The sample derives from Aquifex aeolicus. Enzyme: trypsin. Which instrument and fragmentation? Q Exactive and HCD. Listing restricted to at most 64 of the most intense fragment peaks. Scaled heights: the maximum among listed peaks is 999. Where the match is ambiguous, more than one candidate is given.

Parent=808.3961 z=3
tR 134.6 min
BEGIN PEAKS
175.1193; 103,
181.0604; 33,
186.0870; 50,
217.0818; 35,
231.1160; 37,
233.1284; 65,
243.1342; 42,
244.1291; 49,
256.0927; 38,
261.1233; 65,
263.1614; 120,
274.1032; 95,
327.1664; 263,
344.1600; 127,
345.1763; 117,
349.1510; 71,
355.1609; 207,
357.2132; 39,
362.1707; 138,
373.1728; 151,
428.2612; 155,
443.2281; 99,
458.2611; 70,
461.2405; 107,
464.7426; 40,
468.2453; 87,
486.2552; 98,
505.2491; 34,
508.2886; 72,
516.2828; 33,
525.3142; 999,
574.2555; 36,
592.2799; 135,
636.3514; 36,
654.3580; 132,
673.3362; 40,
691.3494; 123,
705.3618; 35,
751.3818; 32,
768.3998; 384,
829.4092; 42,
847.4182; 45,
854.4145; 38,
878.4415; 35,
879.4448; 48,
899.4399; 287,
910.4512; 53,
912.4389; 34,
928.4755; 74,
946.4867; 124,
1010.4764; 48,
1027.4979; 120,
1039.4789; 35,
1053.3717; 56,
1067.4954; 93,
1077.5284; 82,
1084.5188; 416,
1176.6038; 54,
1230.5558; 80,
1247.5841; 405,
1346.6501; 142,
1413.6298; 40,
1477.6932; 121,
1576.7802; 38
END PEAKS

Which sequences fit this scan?
- ESGVLPYTVMVYGQMNEPPGVR [very strong]

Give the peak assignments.
175.1193	y1
186.0870	GQ internal
217.0818	b2
231.1160	VM internal
233.1284	PY-CO internal
244.1291	SGV internal
256.0927	b3-H2O
261.1233	PY internal
263.1614	y5++
274.1032	b3
344.1600	PYT-H2O internal
345.1763	a4
349.1510	YGQ internal
355.1609	b4-H2O
357.2132	SGVL internal
362.1707	PYT internal
373.1728	b4
428.2612	y4
458.2611	a5
461.2405	PYTV internal
468.2453	b5-H2O
486.2552	b5
505.2491	y9-H2O++
508.2886	y5-NH3
525.3142	y5
592.2799	PYTVM internal
636.3514	y6-H2O
654.3580	y6
691.3494	PYTVMV internal
768.3998	y7
829.4092	b8-H2O
847.4182	b8
899.4399	y8
928.4755	b9-H2O
946.4867	b9
1010.4764	y9-NH3
1027.4979	y9
1067.4954	y10-NH3
1077.5284	b10
1084.5188	y10
1176.6038	b11
1230.5558	y11-NH3
1247.5841	y11
1346.6501	y12
1477.6932	y13

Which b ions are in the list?
b2, b3, b4, b5, b8, b9, b10 and b11.